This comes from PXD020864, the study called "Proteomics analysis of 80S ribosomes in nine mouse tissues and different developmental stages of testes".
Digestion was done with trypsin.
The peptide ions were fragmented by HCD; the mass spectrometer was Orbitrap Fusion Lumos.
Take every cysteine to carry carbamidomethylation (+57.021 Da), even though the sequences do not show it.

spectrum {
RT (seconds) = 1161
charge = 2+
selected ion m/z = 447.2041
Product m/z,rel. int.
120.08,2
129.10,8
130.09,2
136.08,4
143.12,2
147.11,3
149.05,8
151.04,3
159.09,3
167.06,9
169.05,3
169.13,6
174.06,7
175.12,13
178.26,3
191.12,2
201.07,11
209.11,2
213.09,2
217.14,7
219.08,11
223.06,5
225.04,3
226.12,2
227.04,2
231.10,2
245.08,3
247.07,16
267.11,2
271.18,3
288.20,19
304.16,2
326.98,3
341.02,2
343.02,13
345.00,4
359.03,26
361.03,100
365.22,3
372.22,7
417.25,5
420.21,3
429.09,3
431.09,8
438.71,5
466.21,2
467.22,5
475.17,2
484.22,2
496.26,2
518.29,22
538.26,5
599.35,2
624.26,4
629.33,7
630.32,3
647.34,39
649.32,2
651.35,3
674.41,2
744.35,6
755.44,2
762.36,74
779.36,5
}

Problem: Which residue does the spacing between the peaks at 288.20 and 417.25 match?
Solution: For a gap of 129.05, the match is glutamate (E), with residue mass 129.04.

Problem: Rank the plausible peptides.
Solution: MDETEIR
ID confidence: near certain
Close rivals: none

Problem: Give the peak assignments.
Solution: 762.36 -> y_6+ | 647.34 -> y_5+ | 518.29 -> y_4+ | 288.20 -> y_2+ | 247.07 -> b_2+ | 175.12 -> y_1+ | 219.08 -> a_2+ | 629.33 -> y_5-H2O+ | 744.35 -> y_6-H2O+ | 417.25 -> y_3+ | 271.18 -> y_2-NH3+ | 245.08 -> DE internal | 213.09 -> ET-H2O internal | 231.10 -> ET internal | 475.17 -> DETE internal

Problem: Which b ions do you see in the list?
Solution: b2.

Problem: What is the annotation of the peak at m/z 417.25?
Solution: The m/z 417.25 peak is y_3+, meaning the last 3 residues (EIR), charge 1+.